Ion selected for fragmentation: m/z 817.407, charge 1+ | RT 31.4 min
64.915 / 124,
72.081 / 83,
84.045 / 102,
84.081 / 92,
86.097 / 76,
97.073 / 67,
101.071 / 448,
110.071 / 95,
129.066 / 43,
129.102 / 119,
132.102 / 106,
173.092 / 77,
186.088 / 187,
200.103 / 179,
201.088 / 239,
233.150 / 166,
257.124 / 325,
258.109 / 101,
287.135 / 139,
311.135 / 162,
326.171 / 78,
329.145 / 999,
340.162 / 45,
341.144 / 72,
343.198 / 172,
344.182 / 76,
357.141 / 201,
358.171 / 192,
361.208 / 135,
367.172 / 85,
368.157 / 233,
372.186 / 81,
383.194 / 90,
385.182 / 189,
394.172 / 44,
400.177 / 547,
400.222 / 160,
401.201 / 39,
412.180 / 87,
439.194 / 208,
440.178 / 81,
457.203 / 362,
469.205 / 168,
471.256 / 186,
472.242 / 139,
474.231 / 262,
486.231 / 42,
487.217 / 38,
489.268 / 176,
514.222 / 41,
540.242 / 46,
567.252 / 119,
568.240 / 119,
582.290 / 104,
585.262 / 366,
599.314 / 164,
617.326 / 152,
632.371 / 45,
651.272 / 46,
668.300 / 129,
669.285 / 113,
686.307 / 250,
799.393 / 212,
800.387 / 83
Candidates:
1. AEQAGQTL, 0.99
Modifications: none | Formula: C33H56N10O14 | Calculated mass: 816.3977 Da | Cleavages seen: 6 of 7 | Protein match: Arf-GAP with Rho-GAP domain, ANK repeat and PH domain-containing protein 1 (ARAP1, Q96P48) | Neutral mass: 816.400 Da | Residues whose order the peaks leave open: A1-E2
Labelled peaks: 84.045 -> immonium E-H2O, 86.097 -> immonium L/I, 101.071 -> immonium Q, 129.066 -> internal AG, 132.102 -> y1, 173.092 -> a2, 186.088 -> internal GQ, 200.103 -> internal QA, 201.088 -> b2, 233.150 -> y2, 257.124 -> internal QAG, 258.109 -> internal EQ, 287.135 -> internal GQT, 329.145 -> b3, 343.198 -> y3-H2O, 358.171 -> internal AGQT, 361.208 -> y3, 372.186 -> a4, 385.182 -> internal QAGQ, 400.177 -> b4, 400.222 -> y4-H2O, 401.201 -> y4-NH3, 439.194 -> b5-H2O, 440.178 -> b5-NH3, 457.203 -> b5, 471.256 -> y5-H2O, 472.242 -> y5-NH3, 489.268 -> y5, 567.252 -> b6-H2O, 568.240 -> b6-NH3, 585.262 -> b6, 599.314 -> y6-H2O, 617.326 -> y6, 668.300 -> b7-H2O, 669.285 -> b7-NH3, 686.307 -> b7, 799.393 -> p-H2O, 800.387 -> p-NH3

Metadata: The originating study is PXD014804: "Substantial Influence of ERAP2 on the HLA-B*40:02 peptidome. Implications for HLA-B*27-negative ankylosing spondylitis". The sample is from Homo sapiens. Sample conditions: strain: HMy2.C1R transfected with HLA-B*40:02; material: B lymphoblastoid cells; extract: HLA class I-bound peptides (W6/32 immunoaffinity, acid elution). Measurement was carried out with no protease digestion. Acquired on Q Exactive with HCD.